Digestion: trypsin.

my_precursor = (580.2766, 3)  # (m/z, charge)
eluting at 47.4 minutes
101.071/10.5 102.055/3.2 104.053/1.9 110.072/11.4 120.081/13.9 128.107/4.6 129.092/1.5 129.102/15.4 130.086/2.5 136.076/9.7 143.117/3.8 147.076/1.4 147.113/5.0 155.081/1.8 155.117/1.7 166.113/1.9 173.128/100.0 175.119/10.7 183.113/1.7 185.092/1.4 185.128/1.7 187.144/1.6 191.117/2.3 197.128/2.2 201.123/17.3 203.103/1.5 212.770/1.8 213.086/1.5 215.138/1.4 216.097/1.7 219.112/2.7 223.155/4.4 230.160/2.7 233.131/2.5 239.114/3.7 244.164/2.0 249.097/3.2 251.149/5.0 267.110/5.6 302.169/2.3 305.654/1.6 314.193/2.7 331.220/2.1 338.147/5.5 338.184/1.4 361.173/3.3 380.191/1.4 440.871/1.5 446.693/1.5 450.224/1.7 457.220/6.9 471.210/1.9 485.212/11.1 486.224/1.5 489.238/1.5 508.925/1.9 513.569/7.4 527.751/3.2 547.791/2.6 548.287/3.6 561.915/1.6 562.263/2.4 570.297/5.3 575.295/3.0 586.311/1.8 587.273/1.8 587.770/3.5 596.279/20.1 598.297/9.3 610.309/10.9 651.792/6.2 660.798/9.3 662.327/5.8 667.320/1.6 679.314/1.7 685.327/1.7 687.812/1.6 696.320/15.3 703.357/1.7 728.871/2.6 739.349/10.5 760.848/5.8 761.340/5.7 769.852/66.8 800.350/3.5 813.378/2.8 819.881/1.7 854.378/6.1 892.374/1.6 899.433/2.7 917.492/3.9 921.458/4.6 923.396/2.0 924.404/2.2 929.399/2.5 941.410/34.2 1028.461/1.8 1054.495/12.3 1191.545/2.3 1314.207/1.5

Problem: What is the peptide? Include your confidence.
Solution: TVFAEHISDEC[+47.9847]KRR
P(correct): 0.85

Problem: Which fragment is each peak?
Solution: 175.12: y1 +R | 331.22: y2 +R | 166.11: y2^2 | 230.16: y3^2 +K | 610.31: y4 +C[+47.9847] | 305.65: y4^2 | 739.35: y5 +E | 854.38: y6 +D | 941.41: y7 +S | 471.21: y7^2 | 1054.50: y8 +I | 527.75: y8^2 | 1191.55: y9 +H | 596.28: y9^2 | 660.80: y10^2 +E | 696.32: y11^2 +A | 769.85: y12^2 +F | 513.57: y12^3 | 201.12: b2 +TV | 685.33: b6 | 314.19: y2-NH3 | 361.17: y5-H2O^2 | 923.40: y7-H2O | 587.27: y9-H2O^2 | 587.77: y9-NH3^2 | 651.79: y10-H2O^2 | 687.81: y11-NH3^2 | 760.85: y12-H2O^2 | 761.34: y12-NH3^2 | 183.11: b2-H2O | 667.32: b6-H2O | 173.13: a2 | 191.12: internal-FA-CO | 219.11: internal-FA | 223.16: internal-HI-CO | 239.11: internal-EH-CO | 249.10: internal-EH-H2O | 251.15: internal-HI | 267.11: internal-EH | 338.15: internal-AEH | 338.18: internal-HIS | 380.19: internal-EHI | 485.21: internal-FAEH | 102.06: immonium E | 110.07: immonium H | 120.08: immonium F | 924.40: y7-H2O isotope